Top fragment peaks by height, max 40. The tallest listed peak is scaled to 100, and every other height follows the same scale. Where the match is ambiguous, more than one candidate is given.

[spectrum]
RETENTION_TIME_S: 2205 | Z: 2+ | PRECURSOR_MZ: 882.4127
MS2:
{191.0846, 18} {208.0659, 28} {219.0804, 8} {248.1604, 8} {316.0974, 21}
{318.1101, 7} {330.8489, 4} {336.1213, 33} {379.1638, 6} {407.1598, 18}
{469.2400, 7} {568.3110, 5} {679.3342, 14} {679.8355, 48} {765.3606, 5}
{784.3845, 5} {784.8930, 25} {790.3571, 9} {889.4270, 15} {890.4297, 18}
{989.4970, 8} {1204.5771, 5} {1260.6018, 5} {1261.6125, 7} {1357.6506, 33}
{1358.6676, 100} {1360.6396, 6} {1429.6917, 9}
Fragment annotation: 336.1213 b3, 1357.6506 y12, 407.1598 b4, 889.4270 y7, 679.3342 y12++, 790.3571 y6, 248.1604 y2, 318.1101 b3-H2O, 469.2400 internal-PGSQV, 1261.6125 y11 iso1, 379.1638 a4, 1260.6018 y11, 568.3110 internal-PGSQVV
Ranking:
* TSM[Oxidation]APGSQVVTDYYTK [90%]
Modified residues: oxidation on M3
Elemental formula: C76H118N18O28S
Monoisotopic mass: 1762.8084 Da
Share of listed intensity explained: 35%
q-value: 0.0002
From protein: Aconitate hydratase A (RAM_25225, A0A9R0NZK6)
Organism: Amycolatopsis mediterranei
Observed mass: 1762.811 Da
Order not fixed by the main ion series: T1-M3, G6-V9, T11-Y14, T15-K16

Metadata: organism=Amycolatopsis mediterranei S699. Sample details: material: cells. Protease used: trypsin. Data were collected on Q Exactive.